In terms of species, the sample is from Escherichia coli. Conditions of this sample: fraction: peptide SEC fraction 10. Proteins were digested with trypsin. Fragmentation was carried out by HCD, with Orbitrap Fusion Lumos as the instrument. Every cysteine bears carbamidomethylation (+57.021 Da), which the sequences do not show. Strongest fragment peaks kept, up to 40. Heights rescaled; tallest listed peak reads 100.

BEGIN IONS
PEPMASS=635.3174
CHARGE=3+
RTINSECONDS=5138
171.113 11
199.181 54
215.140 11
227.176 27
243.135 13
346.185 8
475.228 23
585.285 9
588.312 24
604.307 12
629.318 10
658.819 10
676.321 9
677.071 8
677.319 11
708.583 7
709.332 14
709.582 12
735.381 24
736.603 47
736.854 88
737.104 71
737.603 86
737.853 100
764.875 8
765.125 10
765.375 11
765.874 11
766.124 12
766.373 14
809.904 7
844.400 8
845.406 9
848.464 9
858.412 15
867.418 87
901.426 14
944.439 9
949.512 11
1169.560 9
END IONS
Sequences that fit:
1. GIDDNW[Trp->Kynurenin]HLTLFIENGR | 0.80
2. other | 0.20
Observed mass: 1902.930 Da
Ion assignments:
| m/z | ion |
|---|---|
| 171.113 | b2 |
| 346.185 | y3 |
| 475.228 | y4 |
| 585.285 | b10++ |
| 588.312 | y5 |
| 629.318 | precursor-H2O+++ |
| 658.819 | b11++ |
| 735.381 | y6 |
| 809.904 | y13++ |
| 848.464 | y7 |
| 858.412 | y14-H2O++ |
| 867.418 | y14++ |
| 949.512 | y8 |
| 1169.560 | b10 |